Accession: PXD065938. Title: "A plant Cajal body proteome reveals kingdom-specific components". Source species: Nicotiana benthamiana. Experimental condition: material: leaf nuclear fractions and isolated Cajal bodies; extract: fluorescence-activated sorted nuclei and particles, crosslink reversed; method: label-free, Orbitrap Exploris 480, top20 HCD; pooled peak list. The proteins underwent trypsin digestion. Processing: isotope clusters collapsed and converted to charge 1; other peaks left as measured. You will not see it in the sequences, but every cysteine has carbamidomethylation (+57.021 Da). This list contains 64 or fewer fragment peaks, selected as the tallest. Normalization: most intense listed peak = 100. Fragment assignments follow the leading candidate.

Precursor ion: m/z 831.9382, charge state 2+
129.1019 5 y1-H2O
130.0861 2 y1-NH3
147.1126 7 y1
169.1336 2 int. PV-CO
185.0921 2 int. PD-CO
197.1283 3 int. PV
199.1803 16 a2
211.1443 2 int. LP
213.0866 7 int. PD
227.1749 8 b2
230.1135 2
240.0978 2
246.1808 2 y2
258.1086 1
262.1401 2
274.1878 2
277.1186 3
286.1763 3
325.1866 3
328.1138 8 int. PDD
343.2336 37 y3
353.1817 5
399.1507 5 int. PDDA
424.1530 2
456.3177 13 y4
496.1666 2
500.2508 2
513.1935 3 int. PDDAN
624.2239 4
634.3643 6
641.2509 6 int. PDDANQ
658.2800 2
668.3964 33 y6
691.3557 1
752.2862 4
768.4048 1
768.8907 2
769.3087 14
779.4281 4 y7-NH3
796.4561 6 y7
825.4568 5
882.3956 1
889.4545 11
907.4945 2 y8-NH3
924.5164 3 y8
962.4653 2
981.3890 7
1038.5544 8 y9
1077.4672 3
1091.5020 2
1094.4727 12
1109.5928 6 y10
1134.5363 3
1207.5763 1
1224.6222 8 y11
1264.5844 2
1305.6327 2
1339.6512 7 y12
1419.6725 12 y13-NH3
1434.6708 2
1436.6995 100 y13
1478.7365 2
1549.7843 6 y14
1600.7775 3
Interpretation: ILPDDANQQPDIPVK
Assignment confidence: 99%
Runners-up: nothing close
Mods: none
Chemical formula: C73H119N19O25
Theoretical neutral mass: 1661.8625 Da
Precursor error: -0.4 ppm
Share of listed intensity explained: 72%
Cleavages seen: 13 of 14
Neutral mass: 1661.862 Da
Order not fixed by the main ion series: P10-D11